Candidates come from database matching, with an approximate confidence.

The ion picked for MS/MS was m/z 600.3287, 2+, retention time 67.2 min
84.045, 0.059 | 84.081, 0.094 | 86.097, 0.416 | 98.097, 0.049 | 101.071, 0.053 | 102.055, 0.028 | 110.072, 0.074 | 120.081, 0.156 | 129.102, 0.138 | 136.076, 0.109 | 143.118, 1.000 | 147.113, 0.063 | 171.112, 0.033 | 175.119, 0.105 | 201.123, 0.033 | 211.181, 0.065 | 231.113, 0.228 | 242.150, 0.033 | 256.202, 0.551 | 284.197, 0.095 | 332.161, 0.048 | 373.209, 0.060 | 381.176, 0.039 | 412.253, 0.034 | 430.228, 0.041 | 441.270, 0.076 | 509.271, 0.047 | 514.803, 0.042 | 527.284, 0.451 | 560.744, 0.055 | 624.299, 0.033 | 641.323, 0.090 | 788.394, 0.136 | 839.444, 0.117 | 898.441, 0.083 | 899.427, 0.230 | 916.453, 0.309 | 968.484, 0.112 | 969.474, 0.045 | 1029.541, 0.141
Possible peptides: {"(cam)-IIQFNPGPEK": "85%"}
Chemical formula: C55H86N14O16 | Monoisotopic mass: 1198.6346 Da | Error: +6.8 ppm | Cleavages seen: 8 of 9 | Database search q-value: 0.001 | Protein match: Glucosamine-6-phosphate deaminase 1 (GNPDA1, P46926) | Organism: Homo sapiens | Stretches of unproven order: P8-E9
Explained peaks: 84.045 [E-H2O immonium] | 84.081 [K-NH3 immonium] | 86.097 [L/I immonium] | 101.071 [Q immonium] | 102.055 [E immonium] | 120.081 [F immonium] | 129.102 [y(1)-H2O] | 143.118 [a(1)] | 147.113 [y(1)] | 171.112 [b(1)] | 242.150 [IQ internal] | 256.202 [a(2)] | 284.197 [b(2)] | 373.209 [y(3)] | 381.176 [PGPE internal] | 412.253 [b(3)] | 430.228 [y(4)] | 509.271 [y(5)-H2O] | 527.284 [y(5)] | 624.299 [y(6)-NH3] | 641.323 [y(6)] | 788.394 [y(7)] | 898.441 [y(8)-H2O] | 899.427 [y(8)-NH3] | 916.453 [y(8)] | 1029.541 [y(9)]

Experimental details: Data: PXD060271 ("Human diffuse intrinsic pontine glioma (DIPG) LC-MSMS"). The analysed material came from Homo sapiens. Protein digestion was performed with trypsin. Setup: Q Exactive HF, HCD.